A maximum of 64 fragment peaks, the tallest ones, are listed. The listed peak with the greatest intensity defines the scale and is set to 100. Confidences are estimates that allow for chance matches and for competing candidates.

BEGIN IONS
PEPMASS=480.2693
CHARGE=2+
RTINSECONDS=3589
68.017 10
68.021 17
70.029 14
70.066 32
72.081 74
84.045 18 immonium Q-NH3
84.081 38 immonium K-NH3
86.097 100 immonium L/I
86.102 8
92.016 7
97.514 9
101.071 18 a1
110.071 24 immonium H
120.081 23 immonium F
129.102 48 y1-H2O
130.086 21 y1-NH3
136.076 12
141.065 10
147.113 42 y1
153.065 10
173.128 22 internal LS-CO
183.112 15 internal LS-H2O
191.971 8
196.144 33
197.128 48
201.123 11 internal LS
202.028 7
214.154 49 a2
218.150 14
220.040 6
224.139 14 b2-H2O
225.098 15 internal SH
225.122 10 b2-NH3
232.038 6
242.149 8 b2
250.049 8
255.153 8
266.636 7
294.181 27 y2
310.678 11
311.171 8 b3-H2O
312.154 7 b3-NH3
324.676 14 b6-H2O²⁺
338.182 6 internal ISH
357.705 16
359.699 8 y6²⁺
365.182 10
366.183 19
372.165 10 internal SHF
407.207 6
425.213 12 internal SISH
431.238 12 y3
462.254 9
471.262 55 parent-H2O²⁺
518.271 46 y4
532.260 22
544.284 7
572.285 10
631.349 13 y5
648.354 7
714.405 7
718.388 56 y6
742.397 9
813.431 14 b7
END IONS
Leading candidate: QLSISHFK, confident
PTMs: none; Mass error: +0.4 ppm; Matched intensity: 61%; Protein match: Dimethyladenosine transferase 1, mitochondrial (TFB1M, Q8WVM0); Residues: 294-301; Taxon: Homo sapiens; Observed mass: 958.524 Da; Stretches of unproven order: Q1-L2

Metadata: Species in the dataset: Homo sapiens and Mus musculus. Proteins were subjected to digestion with trypsin. Instrument used: Q Exactive.